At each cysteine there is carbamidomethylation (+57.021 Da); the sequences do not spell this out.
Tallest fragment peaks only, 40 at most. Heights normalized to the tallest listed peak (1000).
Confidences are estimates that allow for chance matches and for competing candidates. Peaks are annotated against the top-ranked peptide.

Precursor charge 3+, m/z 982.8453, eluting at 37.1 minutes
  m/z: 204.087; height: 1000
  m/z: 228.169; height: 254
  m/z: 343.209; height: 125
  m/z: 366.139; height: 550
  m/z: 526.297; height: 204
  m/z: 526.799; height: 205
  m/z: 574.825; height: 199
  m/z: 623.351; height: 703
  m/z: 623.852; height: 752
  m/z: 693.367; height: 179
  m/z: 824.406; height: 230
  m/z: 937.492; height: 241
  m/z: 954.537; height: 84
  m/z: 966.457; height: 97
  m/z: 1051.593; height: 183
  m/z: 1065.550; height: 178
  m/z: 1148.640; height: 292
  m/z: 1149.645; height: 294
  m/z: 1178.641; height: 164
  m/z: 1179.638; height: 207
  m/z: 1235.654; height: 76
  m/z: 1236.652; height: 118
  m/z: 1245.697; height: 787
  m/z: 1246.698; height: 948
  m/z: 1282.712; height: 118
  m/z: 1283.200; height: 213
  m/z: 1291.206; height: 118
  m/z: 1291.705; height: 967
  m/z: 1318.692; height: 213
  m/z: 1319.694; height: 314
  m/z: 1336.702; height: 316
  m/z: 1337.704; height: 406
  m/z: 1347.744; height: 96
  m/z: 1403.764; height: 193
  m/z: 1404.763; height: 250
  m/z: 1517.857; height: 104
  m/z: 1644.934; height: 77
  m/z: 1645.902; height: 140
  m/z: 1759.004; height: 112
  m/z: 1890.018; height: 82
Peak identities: HexNAc oxonium at 204.087; y3 at 343.209; HexHexNAc oxonium at 366.139; y10^2+ at 526.297; y10^2+ isotope at 526.799; y11^2+ at 574.825; y12^2+ at 623.351; y12^2+ isotope at 623.852; b7 at 693.367; b8 at 824.406; b9 at 937.492; y9 at 954.537; y10 at 1051.593; b10 at 1065.550; y11 at 1148.640; y11 isotope at 1149.645; b11 at 1178.641; b11 isotope at 1179.638; b12 at 1235.654; y12 at 1245.697; y12 isotope at 1246.698; Y0^2+ at 1291.206; b13-H2O at 1318.692; b13-H2O isotope at 1319.694; b13 at 1336.702; b13 isotope at 1337.704; y14 at 1403.764; y14 isotope at 1404.763
Best hit: IGSNALHMIQLGTPPPPTTQALPAR with O-linked sugar of composition HexNAc1Hex1 (+365.132 Da); the site is not settled
Reliability: 90%
Precursor neutral mass: 2945.514 Da

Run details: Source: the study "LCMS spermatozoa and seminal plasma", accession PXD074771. Biological source: Equus caballus. The sample: material: spermatozoa (semen pellet). Digestion protease: trypsin. The peptide ions were fragmented by HCD; the mass spectrometer was Q Exactive HF.